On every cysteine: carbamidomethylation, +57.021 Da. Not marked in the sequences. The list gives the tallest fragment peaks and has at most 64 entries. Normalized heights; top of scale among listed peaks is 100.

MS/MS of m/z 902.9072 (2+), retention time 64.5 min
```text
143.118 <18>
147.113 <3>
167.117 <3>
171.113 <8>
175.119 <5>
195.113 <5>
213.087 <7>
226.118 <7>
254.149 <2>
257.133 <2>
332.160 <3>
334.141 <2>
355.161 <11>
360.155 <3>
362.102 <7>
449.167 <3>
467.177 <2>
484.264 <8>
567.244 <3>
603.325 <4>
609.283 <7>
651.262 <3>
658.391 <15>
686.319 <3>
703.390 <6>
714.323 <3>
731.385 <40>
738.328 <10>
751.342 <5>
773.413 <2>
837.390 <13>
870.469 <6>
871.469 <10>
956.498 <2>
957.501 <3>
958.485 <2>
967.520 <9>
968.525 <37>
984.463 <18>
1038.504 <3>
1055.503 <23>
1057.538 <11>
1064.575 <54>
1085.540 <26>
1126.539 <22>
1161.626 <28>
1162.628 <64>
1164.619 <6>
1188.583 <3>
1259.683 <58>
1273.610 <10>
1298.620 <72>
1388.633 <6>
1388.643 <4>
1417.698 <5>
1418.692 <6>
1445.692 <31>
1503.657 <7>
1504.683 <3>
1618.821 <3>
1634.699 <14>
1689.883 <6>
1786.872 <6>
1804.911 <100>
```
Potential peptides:
  AVMDDFAAFVEK[Methyl]CCK | 0.90
PTMs: methylation on K12; Elemental formula: C78H121N19O24S3; Monoisotopic mass: 1803.7994 Da; Explained intensity: 19%; Source protein: Albumin (ALB, P02768); Residues: 570-584
Peak labels: 1055.503: y(8) | 1126.539: y(9) | 984.463: y(7) | 143.118: a(2) | 1634.699: y(13) | 837.390: y(6) | 1273.610: y(10) | 738.328: y(5) | 171.113: b(2) | 609.283: y(4) | 1503.657: y(12) | 1388.633: y(11) | 147.113: y(1) | 449.167: y(3)-H2O | 467.177: y(3)

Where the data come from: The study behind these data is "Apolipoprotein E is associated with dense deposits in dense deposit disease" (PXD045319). The origin of the sample is Homo sapiens. The sample: material: laser-microdissected glomeruli (FFPE kidney biopsy); clinical group: C3 glomerulonephritis. Protease used: trypsin.